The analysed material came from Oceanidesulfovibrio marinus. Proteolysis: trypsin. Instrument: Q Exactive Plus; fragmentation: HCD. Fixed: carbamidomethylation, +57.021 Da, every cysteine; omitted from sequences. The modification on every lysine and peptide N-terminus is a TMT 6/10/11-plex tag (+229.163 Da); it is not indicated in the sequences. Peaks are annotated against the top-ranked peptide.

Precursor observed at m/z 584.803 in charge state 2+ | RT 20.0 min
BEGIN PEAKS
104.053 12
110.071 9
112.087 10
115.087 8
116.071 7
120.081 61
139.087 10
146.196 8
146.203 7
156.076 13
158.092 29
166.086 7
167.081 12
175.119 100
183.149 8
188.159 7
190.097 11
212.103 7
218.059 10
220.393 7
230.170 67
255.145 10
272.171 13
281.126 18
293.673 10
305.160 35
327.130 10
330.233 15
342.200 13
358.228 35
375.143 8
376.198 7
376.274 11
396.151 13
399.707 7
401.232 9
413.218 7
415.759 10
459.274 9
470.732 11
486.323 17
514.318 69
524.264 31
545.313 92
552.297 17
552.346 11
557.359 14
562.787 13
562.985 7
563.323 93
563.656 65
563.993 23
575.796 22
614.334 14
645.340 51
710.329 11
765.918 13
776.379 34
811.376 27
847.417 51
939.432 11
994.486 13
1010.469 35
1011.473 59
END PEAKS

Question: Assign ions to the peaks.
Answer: M immonium at 104.053, R-NH3 immonium at 112.087, F immonium at 120.081, y1-NH3 at 158.092, y1 at 175.119, whole tag at 230.170, y2-NH3 at 305.160, a1 at 330.233, b1 at 358.228, y3-NH3 at 376.198, b2 at 459.274, y4 at 524.264, parent-H2O 2+ at 575.796, b4 at 645.340, y6 at 710.329, b5 at 776.379, y7 at 811.376, b6 at 847.417, b7 at 994.486

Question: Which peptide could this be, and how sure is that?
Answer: QTGEMAFR - 99%

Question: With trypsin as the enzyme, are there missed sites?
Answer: There are none.

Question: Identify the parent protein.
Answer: ABC transporter substrate-binding protein (E8L03_19005, A0ABX6NJW2), residues 261 to 268; number of other genes with the same peptide: 1.